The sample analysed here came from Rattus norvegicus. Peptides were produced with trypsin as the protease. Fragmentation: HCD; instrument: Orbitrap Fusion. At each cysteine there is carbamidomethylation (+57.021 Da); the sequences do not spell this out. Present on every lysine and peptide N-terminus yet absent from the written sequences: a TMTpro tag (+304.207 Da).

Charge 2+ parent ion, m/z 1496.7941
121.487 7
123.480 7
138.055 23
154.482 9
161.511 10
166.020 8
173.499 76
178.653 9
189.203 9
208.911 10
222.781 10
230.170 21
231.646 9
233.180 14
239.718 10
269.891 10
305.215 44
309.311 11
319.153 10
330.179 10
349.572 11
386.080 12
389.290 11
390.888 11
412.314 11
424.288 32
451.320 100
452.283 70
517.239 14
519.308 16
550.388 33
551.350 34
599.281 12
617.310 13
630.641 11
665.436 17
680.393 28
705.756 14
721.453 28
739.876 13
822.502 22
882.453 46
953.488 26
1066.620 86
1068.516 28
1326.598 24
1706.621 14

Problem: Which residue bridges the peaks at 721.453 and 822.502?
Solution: The step is 101.049; threonine (T) has residue mass 101.048 and matches it.

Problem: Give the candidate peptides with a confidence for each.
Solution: FVESDADEELLFNIPFTGNVK [0.99]

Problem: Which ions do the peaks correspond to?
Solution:
mz,ion
451.320,y1
1066.620,y7
452.283,b1
882.453,b5
305.215,cleaved tag
551.350,b2
550.388,y2
424.288,a1
721.453,y4
1068.516,b7
680.393,b3
953.488,b6
1326.598,b9
822.502,y5
517.239,int PFTGN

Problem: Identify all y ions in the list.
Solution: y1, y2, y4, y5 and y7.